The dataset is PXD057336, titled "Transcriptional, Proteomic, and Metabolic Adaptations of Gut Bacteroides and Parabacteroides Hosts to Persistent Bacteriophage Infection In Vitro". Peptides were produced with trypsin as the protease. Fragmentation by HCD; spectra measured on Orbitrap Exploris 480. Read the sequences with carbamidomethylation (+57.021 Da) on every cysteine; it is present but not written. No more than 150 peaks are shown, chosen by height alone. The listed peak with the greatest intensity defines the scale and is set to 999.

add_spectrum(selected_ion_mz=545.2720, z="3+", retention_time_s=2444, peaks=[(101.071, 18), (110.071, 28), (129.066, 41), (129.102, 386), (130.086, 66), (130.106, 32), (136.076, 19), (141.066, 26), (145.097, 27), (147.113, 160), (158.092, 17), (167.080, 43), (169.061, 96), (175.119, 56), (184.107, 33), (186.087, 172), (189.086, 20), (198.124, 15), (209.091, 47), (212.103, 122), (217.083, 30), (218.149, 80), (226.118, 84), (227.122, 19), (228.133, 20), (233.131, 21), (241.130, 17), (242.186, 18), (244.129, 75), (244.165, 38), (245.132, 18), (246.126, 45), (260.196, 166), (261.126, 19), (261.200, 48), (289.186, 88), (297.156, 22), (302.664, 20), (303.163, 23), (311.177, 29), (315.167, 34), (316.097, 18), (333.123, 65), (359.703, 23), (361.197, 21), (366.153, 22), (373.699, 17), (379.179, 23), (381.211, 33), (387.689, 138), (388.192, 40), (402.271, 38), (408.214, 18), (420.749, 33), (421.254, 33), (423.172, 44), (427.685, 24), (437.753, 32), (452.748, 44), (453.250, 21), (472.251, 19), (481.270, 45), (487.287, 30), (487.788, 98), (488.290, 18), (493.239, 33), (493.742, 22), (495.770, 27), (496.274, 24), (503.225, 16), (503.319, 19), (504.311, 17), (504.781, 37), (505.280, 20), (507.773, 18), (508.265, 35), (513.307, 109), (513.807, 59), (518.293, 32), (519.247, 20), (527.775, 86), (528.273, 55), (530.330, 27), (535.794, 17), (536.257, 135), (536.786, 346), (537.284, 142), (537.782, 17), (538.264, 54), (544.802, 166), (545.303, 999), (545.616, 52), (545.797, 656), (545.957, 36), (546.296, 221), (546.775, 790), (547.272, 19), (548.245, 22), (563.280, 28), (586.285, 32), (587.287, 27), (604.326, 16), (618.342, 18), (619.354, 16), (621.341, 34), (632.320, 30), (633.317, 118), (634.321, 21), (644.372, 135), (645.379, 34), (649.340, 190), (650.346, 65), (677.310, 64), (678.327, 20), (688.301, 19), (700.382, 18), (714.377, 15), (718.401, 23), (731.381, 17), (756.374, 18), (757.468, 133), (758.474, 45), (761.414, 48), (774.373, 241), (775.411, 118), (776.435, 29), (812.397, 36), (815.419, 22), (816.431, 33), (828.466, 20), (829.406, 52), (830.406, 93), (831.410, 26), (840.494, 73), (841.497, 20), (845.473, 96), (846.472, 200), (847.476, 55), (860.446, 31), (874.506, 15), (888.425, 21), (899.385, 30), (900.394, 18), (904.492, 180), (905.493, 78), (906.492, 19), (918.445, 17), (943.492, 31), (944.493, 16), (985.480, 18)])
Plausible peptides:
1) NNHGLLPNPNNNTSK, 99%
Modifications: none
Calculated monoisotopic mass: 1632.7968 Da
Precursor mass error: -1.6 ppm
Share of listed intensity explained: 19%
Observed mass: 1632.794 Da
Residues whose order the peaks leave open: N1-H3, N11-S14
Assigned peaks: [(110.071, "Imm-H"), (129.102, "y1-H2O+"), (130.086, "y1-NH3+"), (130.106, "y1-H2O+ isotope"), (147.113, "y1+"), (366.153, "b3+"), (373.699, "b7++"), (379.179, "y7-NH3++"), (387.689, "y7++"), (388.192, "y7++ isotope"), (421.254, "HGLL internal"), (423.172, "b4+"), (493.239, "y9++"), (493.742, "y9++ isotope"), (508.265, "a5+"), (536.257, "b5+"), (563.280, "y5+"), (621.341, "a6+"), (632.320, "b6-NH3+"), (649.340, "b6+"), (650.346, "b6+ isotope"), (677.310, "y6+"), (756.374, "y7-H2O+"), (774.373, "y7+"), (860.446, "b8+"), (888.425, "y8+"), (985.480, "y9+")]
Likely interfering peptide: GQM[Oxidation]LNQIAAK, charge 2, m/z 545.29; its peaks: b2+ 186.087, y2+ 218.149, y3+ 289.186, b3+ 333.123, y4+ 402.271, y5+ 530.330, y6+ 644.372, y8+ 904.492